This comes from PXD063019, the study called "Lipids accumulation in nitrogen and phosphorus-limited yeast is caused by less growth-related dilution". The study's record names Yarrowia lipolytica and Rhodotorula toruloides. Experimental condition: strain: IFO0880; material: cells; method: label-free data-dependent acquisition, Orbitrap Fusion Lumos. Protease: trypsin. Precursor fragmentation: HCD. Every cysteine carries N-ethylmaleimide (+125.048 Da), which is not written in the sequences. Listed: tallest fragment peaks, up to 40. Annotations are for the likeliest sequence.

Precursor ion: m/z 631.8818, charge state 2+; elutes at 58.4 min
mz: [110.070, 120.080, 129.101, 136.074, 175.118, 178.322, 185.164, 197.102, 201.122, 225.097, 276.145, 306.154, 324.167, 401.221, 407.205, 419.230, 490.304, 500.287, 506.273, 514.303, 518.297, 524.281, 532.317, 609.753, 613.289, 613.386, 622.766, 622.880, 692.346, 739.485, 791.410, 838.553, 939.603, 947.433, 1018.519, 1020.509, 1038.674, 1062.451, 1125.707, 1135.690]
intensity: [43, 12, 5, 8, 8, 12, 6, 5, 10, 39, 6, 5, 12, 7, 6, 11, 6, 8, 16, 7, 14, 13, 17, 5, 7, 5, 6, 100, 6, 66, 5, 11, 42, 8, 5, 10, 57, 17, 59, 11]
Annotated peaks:
622.880	parent-H2O++
739.485	y6
1125.707	y10
1038.674	y9
110.070	immonium H
939.603	y8
225.097	b2
506.273	b5-H2O
524.281	b5
324.167	b3
838.553	y7
201.122	int. VT
175.118	y1
407.205	b4-H2O
306.154	b3-H2O
197.102	a2
Leading candidate: HSVTVPQILIR (99%)
PTMs: none; Molecular formula: C57H99N17O15; Calculated monoisotopic mass: 1261.7507 Da; Precursor error: -1.3 ppm; Intensity explained: 71%; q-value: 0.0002; Neutral mass: 1261.749 Da; Stretches of unproven order: P6-I10